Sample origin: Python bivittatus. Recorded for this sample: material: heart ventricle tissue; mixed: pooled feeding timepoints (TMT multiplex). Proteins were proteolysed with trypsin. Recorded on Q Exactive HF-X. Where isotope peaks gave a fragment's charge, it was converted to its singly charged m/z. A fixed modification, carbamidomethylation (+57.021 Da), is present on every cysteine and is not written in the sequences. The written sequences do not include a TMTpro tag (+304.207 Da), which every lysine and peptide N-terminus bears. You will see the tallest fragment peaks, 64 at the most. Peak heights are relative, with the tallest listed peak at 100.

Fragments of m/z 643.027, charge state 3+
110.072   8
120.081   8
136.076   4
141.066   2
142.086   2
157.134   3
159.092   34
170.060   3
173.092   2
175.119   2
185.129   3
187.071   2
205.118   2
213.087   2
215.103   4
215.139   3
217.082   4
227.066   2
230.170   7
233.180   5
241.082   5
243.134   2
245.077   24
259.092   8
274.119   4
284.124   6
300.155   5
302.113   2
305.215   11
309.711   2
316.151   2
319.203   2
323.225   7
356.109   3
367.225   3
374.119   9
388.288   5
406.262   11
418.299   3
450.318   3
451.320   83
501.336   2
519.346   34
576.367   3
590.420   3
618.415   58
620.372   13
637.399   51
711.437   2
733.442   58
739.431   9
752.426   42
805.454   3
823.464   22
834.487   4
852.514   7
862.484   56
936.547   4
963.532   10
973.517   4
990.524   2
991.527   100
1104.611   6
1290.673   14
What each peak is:
ion	m/z
y1	451.320
y2	637.399
y2^2	319.203
y3	752.426
y4	823.464
y5	936.547
b1	406.262
b2	519.346
b3	618.415
b4	733.442
b5	862.484
b6	991.527
b7	1104.611
b9	1290.673
y2-NH3	620.372
y4-H2O	805.454
b2-H2O	501.336
b6-H2O	973.517
a3	590.420
a5	834.487
a6	963.532
internal-LA-CO	157.134
internal-LA	185.129
internal-AD	187.071
internal-VD	215.103
internal-EL-CO	215.139
internal-DE-CO	217.082
internal-DE-H2O	227.066
internal-EE-H2O	241.082
internal-EL	243.134
internal-DE	245.077
internal-EE	259.092
internal-DW-CO	274.119
internal-LAD	300.155
internal-DW	302.113
internal-DEE-H2O	356.109
internal-DEE	374.119
immonium W	159.092
intact tag	305.215
Rank 1: TLVDEELADWK (firm)
Mods: only the fixed ones
Elemental formula: C75[13C]14H141N15[15N]4O27
Matched intensity: 88%
Bonds covered: 10 of 10
Source protein: Signal transducer and activator of transcription (STAT3, A0A9F2QXE1)
Position in protein: 234-244
Precursor neutral mass: 1926.059 Da
Order not shown by the fragments: none